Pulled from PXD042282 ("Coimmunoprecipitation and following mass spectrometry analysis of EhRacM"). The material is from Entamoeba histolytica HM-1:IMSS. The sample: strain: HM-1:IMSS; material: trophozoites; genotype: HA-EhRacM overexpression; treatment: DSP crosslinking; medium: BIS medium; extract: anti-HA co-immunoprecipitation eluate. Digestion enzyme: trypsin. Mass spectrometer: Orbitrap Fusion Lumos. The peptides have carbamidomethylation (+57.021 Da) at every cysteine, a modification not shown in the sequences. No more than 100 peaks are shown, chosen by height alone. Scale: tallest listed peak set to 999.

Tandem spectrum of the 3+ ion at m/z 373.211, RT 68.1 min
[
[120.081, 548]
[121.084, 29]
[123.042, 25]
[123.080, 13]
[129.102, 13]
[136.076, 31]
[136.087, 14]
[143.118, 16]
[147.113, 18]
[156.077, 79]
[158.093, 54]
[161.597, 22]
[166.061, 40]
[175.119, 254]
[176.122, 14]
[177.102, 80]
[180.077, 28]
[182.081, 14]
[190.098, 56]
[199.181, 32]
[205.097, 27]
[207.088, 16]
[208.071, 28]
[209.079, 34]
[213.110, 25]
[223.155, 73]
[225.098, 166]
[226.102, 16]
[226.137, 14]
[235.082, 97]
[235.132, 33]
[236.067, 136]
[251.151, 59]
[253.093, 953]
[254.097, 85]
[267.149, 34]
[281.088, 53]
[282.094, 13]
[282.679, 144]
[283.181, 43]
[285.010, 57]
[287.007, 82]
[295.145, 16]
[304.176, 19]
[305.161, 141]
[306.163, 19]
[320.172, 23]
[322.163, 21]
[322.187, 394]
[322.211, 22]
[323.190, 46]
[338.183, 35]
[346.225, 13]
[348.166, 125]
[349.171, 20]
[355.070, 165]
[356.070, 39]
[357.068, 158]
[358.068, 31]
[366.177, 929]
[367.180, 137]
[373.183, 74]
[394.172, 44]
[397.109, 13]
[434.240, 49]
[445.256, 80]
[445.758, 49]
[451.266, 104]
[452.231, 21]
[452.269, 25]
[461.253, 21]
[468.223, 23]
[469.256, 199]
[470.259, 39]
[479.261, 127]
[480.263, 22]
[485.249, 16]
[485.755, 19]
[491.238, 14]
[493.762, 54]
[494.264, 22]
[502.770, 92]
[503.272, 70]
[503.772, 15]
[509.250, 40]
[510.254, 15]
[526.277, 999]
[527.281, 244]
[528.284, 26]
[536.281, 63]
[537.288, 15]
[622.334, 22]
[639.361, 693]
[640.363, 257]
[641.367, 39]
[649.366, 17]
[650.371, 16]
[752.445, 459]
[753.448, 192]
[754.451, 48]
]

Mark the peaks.
imm. F	120.081
imm. F 13C	121.084
y1-NH3	158.093
y2 2+	161.597
y1	175.119
y1 13C	176.122
internal GF-CO	177.102
internal GF	205.097
internal HI-CO	223.155
internal DH-CO	225.098
internal DH-CO 13C	226.102
y3 2+	235.132
internal HI	251.151
internal DH	253.093
internal DH 13C	254.097
internal FF-CO	267.149
internal FF	295.145
y2-H2O	304.176
y2-NH3	305.161
y2-NH3 13C	306.163
y2	322.187
y2 13C	323.190
a3	338.183
b3-H2O	348.166
b3-H2O 13C	349.171
b3	366.177
b3 13C	367.180
y7 2+	445.256
y7 2+ 13C	445.758
a4	451.266
y3-NH3	452.231
a4 13C	452.269
b4-H2O	461.253
y3	469.256
y3 13C	470.259
b4	479.261
b4 13C	480.263
y8-H2O 2+	493.762
y8-H2O 2+ 13C	494.264
y8 2+	502.770
y8 2+ 13C	503.272
y8 2+ 13C2	503.772
y4-NH3	509.250
y4-NH3 13C	510.254
y4	526.277
y4 13C	527.281
y4 13C2	528.284
y5-NH3	622.334
y5	639.361
y5 13C	640.363
y5 13C2	641.367
b6	649.366
y6	752.445
y6 13C	753.448
y6 13C2	754.451

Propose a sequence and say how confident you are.
IDHILGFFR (confidence 0.99)

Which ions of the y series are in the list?
y1, y2, y3, y4, y5, y6, y7 and y8.